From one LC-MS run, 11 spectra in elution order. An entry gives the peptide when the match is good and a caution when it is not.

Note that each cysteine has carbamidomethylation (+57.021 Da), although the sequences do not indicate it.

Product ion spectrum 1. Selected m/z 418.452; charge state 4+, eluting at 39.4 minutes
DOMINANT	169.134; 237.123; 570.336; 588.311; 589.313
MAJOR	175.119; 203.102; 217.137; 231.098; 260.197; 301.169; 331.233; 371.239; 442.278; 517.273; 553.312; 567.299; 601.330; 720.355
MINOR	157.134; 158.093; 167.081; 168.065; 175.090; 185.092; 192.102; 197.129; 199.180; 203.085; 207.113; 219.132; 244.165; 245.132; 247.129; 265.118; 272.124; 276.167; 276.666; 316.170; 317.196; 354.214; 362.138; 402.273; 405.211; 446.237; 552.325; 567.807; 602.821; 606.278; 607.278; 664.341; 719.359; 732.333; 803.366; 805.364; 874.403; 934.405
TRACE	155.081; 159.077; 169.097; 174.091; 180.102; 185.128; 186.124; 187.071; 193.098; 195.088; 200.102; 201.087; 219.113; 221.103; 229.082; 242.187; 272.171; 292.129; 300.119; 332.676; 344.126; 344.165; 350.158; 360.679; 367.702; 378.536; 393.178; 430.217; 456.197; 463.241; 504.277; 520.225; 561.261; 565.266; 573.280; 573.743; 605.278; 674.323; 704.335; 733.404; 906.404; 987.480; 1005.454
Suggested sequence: unknown

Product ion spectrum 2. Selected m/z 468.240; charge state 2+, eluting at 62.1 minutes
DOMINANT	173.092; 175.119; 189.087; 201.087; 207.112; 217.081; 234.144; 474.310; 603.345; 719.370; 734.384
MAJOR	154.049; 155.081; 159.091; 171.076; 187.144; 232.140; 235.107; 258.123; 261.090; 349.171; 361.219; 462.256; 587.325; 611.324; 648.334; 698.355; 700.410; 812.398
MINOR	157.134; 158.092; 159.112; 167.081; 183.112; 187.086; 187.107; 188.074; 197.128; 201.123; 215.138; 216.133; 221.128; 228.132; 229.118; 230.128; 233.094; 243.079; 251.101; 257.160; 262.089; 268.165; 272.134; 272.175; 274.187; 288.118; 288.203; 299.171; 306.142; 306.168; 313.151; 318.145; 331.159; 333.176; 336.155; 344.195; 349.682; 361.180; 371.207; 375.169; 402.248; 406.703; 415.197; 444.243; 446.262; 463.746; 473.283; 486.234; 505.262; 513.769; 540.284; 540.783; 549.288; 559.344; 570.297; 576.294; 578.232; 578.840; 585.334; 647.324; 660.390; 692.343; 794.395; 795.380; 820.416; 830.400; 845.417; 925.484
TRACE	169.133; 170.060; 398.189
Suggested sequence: AEMEISVR isolated at M+1
Confidence in the match: probable, 90%
Could also be: none in contention
Bond coverage: 5 of 7; Order taken from the database: A1-E2, E4-I5
Identified fragments:
* 158.092 = y1-NH3+
* 173.092 = a2+
* 175.119 = y1+
* 201.087 = b2+
* 257.160 = y2-NH3+
* 274.187 = y2+
* 344.195 = y3-NH3+
* 361.219 = y3+
* 585.334 = y5-H2O+
* 603.345 = y5+
* 734.384 = y6+
* 845.417 = y7-H2O+
Apparently also in the isolation window: SEAWLDSK (2+), giving b2+ 217.081, y2+ 234.144, b3+ 288.118, y3+ 349.171, y4+ 462.256, y5+ 648.334, y6+ 719.370

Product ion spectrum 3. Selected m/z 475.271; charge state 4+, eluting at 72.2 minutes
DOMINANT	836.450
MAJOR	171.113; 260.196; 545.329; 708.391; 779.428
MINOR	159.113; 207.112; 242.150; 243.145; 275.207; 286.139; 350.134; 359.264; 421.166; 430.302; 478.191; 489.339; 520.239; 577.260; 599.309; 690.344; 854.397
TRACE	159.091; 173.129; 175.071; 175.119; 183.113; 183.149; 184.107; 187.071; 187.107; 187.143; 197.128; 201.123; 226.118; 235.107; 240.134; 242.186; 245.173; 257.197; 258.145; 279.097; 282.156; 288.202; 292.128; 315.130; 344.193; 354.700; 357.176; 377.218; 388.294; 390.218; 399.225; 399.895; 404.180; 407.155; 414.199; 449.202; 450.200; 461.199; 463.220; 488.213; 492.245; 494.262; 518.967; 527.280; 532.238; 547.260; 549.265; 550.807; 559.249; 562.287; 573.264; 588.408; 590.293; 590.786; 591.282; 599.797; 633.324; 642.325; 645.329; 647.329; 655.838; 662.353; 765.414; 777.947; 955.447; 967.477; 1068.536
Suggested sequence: no reliable match

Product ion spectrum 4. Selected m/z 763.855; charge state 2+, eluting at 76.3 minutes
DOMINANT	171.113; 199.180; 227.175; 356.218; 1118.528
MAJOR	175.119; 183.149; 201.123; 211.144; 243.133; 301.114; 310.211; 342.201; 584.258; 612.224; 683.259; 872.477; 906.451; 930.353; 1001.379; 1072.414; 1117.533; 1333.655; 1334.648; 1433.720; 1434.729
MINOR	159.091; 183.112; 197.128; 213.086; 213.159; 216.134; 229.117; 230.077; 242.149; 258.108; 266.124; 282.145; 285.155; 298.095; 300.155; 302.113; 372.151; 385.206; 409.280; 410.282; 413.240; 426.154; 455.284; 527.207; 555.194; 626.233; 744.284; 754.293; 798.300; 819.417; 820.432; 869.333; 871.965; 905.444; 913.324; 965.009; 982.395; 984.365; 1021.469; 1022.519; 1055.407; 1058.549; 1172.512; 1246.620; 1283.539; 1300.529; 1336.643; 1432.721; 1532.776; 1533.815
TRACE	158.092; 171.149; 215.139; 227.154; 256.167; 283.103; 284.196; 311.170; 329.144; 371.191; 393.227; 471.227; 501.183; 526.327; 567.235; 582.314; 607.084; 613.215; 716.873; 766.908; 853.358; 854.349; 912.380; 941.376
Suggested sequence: unassigned

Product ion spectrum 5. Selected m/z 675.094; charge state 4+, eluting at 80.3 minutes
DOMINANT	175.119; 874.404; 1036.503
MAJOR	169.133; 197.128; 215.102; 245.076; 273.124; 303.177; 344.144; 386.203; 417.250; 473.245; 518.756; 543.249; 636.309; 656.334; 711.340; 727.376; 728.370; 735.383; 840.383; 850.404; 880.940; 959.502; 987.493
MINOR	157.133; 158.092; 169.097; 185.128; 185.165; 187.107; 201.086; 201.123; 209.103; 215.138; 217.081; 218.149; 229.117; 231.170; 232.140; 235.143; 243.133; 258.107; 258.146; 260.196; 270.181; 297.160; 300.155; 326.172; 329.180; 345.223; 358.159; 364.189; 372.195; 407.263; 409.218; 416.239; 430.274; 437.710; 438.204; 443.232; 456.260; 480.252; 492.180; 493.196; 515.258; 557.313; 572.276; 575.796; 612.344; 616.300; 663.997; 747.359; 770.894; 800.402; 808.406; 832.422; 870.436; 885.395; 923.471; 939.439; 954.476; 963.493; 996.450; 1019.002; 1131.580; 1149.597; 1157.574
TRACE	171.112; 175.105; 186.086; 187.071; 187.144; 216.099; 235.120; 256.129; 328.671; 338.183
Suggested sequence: none found

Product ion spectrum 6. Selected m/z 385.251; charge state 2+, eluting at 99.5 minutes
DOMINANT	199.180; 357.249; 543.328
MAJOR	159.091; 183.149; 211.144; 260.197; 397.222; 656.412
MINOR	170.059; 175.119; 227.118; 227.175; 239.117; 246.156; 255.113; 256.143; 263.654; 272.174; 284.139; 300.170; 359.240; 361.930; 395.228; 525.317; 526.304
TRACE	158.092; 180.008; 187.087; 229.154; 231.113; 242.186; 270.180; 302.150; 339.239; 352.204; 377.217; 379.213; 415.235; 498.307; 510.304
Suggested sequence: LLTGLPR
Confidence in the match: outside chance, 30%
Could also be: ILTGLPR (outside chance, 30%); something unlisted (uncertain, 40%)
I/L variants: identical fragment masses.
Identified fragments, assuming the first:
* 158.092 = y1-NH3+
* 175.119 = y1+
* 199.180 = a2+
* 227.175 = b2+
* 263.654 = y5-NH3++
* 272.174 = y2+
* 525.317 = y5-H2O+
* 526.304 = y5-NH3+
* 543.328 = y5+
* 656.412 = y6+

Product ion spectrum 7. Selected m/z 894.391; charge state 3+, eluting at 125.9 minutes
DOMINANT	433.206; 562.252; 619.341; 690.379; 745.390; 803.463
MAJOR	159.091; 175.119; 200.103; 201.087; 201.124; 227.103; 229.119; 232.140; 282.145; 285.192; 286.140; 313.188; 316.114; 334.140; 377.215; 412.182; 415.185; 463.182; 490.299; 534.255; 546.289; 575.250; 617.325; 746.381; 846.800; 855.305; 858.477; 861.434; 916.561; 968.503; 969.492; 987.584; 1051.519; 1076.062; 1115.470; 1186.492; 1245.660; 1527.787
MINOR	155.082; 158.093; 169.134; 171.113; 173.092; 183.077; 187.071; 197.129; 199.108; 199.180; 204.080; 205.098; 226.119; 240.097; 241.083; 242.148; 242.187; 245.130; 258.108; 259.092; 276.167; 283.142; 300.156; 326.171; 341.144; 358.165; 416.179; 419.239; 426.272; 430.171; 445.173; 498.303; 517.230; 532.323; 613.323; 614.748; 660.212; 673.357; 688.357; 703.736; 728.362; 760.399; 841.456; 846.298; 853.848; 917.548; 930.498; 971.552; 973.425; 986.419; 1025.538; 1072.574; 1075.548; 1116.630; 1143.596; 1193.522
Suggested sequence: unassigned

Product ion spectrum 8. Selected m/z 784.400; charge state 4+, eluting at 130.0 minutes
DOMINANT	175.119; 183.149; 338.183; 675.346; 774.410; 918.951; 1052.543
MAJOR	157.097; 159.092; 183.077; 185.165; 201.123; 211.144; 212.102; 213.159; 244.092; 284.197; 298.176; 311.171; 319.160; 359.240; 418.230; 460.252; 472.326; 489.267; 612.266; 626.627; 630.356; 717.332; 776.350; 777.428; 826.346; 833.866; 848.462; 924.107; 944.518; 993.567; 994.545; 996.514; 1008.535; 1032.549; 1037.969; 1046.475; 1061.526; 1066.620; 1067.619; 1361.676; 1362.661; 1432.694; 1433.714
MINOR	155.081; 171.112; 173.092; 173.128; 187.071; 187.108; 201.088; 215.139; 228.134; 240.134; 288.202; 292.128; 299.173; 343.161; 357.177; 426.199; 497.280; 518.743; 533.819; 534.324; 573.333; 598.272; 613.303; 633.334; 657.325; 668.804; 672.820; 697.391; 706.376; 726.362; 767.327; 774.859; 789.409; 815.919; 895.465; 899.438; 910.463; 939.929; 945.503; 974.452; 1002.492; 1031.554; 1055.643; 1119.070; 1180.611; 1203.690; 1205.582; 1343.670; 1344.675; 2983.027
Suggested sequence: none found
Seems to contain ions of: GVPISPFDGHGQPYHIAGSDASGIVWAVGDK (4+), giving b2+ 157.097, y3+ 319.160, y4+ 418.230, y5+ 489.267, y6+ 675.346, y7+ 774.410, y9+ 944.518, y10+ 1031.554, y14+ 1361.676

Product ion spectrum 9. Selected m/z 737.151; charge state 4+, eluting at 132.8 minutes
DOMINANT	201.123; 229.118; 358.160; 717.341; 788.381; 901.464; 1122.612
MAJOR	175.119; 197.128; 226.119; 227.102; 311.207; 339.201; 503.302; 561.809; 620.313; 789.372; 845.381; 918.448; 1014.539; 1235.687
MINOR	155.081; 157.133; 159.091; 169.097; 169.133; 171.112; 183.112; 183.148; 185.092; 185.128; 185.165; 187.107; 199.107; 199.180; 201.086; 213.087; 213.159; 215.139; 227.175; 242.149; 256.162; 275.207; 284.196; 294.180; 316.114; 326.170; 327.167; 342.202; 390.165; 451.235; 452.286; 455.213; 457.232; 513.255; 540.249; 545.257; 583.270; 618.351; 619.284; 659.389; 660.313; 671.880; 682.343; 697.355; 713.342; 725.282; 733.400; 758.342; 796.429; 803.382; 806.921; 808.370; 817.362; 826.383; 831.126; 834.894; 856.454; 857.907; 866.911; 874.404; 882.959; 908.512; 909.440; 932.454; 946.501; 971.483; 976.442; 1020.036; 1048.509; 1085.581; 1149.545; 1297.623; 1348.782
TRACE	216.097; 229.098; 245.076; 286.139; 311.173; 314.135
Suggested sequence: DLEVPGAILFGAEDAVLLPTQHGVPMKK
Confidence in the match: probable, 90%
Could also be: none in contention
Bond coverage: 11 of 27; Order taken from the database: D1-L2, P5-A7, F10-V16, P19-H22, G23-V24, P25-M26
Identified fragments:
* 201.123 = a2+
* 226.119 = internal-PGA
* 229.118 = b2+
* 242.149 = internal-GAI
* 275.207 = y2+
* 284.196 = internal-AVL
* 286.139 = internal-DAV
* 316.114 = internal-AED
* 327.167 = internal-PTQ
* 339.201 = internal-PGAI
* 342.202 = internal-LEV
* 358.160 = b3+
* 452.286 = internal-PGAIL
* 457.232 = b4+
* 503.302 = y4+
* 561.809 = y10++
* 618.351 = y11++
* 620.313 = internal-PTQHGV
* 659.389 = y6+
* 682.343 = b7+
* 908.512 = b9+
* 1122.612 = y10+
* 1235.687 = y11+
* 1348.782 = y12+
Apparently also in the isolation window: VPEIDQTYKFDPDTTLAILAGFSHNR (4+), giving y1+ 175.119, b2+ 197.128, b3+ 326.170, y4+ 513.255, y6+ 717.341, y7+ 788.381, y8+ 901.464, y10+ 1085.581

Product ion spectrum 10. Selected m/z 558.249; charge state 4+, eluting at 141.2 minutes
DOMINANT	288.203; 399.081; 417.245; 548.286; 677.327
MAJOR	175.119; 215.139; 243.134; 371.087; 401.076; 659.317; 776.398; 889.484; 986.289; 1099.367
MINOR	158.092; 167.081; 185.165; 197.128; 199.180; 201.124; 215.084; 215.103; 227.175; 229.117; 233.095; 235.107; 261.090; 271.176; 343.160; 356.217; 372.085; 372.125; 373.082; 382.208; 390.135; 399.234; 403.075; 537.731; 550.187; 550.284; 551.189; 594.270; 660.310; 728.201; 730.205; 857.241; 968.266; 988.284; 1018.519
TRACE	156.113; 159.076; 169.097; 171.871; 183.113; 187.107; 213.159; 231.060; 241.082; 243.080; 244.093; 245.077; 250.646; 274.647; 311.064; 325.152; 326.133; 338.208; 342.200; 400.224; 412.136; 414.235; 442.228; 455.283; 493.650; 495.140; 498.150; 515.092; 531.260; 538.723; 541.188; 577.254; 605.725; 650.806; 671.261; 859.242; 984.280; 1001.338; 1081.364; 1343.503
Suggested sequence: unassigned

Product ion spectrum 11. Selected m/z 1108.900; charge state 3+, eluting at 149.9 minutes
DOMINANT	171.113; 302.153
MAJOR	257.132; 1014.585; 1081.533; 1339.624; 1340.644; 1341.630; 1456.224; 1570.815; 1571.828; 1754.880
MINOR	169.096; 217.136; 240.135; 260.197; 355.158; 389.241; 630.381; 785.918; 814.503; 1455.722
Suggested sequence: unassigned

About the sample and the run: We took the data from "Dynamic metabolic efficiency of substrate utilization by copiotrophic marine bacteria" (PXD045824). Organisms in this study: Alteromonas macleodii and Ruegeria pomeroyi DSS-3. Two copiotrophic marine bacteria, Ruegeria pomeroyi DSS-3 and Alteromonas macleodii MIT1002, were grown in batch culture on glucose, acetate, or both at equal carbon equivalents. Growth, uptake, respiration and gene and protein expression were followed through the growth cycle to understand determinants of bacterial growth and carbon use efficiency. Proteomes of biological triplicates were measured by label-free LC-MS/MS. The sample: strain: DSS-3; material: cells; medium: acetate. Protease for the digest: trypsin. Mass spectrometer used: Orbitrap Fusion.